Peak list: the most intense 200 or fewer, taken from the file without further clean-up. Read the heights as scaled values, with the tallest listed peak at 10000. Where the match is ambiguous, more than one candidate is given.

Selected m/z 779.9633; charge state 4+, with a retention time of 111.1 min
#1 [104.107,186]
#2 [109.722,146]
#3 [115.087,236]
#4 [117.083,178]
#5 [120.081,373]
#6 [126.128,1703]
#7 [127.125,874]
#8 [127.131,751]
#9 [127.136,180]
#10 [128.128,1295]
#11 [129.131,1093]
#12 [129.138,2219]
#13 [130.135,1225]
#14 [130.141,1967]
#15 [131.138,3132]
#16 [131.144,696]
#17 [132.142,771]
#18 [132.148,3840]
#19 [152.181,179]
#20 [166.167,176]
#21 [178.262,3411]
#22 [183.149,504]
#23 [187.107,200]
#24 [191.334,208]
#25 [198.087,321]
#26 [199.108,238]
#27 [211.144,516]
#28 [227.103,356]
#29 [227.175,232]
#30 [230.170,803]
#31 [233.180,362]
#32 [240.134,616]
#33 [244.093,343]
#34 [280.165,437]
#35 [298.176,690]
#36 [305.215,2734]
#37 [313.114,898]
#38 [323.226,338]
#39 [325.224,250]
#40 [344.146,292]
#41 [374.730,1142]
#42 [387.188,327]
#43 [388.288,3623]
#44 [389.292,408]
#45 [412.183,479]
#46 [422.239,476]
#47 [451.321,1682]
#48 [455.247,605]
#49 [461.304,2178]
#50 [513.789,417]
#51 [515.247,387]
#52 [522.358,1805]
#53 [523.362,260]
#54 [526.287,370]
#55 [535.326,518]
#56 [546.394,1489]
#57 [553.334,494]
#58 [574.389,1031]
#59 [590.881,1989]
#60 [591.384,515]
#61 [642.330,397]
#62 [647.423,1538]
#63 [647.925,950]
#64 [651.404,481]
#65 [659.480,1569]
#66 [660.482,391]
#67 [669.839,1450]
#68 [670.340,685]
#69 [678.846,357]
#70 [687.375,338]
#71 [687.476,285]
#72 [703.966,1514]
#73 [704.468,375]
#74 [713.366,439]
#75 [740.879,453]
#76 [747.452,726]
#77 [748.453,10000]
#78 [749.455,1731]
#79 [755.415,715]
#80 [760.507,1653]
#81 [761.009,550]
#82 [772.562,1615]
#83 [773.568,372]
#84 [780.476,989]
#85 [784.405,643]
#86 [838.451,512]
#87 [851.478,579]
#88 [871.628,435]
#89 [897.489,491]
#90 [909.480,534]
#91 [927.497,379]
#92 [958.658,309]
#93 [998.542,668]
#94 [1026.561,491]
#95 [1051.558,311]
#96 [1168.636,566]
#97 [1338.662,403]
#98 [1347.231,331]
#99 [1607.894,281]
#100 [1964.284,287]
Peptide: AAPLSLC(cam)ALTAVDQSVLLLK(tmtpro)PEAK(tmtpro) (prob. 0.99)
Precursor error: +2.1 ppm
Measured neutral mass: 3115.824 Da
Ion assignments:
* 748.45 = y4
* 132.15 = tag reporter
* 131.14 = tag reporter
* 305.22 = whole tag
* 129.14 = tag reporter
* 590.88 = y5^2
* 130.14 = tag reporter
* 522.36 = y2
* 749.46 = y4 13C
* 126.13 = tag reporter
* 451.32 = y1
* 760.51 = y8^2
* 772.56 = internal-LLLK(tmtpro)
* 659.48 = internal-LLK(tmtpro)
* 647.42 = y6^2
* 703.97 = y7^2
* 546.39 = internal-LK(tmtpro)
* 128.13 = tag reporter
* 130.14 = tag reporter
* 374.73 = y4^2
* 129.13 = tag reporter
* 647.93 = y6^2 13C
* 127.13 = tag reporter
* 132.14 = tag reporter
* 127.13 = tag reporter
* 131.14 = tag reporter
* 298.18 = internal-PLS
* 998.54 = b10
* 784.41 = b8
* 240.13 = b3
* 1168.64 = b12
* 761.01 = y8^2 13C
* 535.33 = b6-H2O
* 211.14 = internal-PL
* 591.38 = y5^2 13C
* 183.15 = internal-PL-CO
* 553.33 = b6
* 897.49 = b9
* 651.40 = y3
* 422.24 = b5-H2O
* 713.37 = b7
* 280.17 = internal-PLS-H2O
* 642.33 = internal-PLSLC(cam)A
* 660.48 = internal-LLK(tmtpro) 13C
* 704.47 = y7^2 13C
* 773.57 = internal-LLLK(tmtpro) 13C
* 227.10 = internal-PE
* 244.09 = internal-DQ
* 387.19 = internal-TAVD
* 1051.56 = b11-H2O
* 523.36 = y2 13C
* 199.11 = internal-PE-CO
* 115.09 = a2
* 227.18 = internal-LL
* 187.11 = internal-SV
* 127.14 = tag reporter

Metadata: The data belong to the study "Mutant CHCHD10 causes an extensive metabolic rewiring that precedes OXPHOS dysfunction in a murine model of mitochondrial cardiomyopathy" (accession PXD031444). The sample analysed here came from Mus musculus. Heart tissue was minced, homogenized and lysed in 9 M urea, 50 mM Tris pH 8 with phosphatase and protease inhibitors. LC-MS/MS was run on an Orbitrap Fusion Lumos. Sample conditions: material: heart. Cleavage enzyme: trypsin. Instrument: Orbitrap Fusion Lumos; fragmentation: HCD.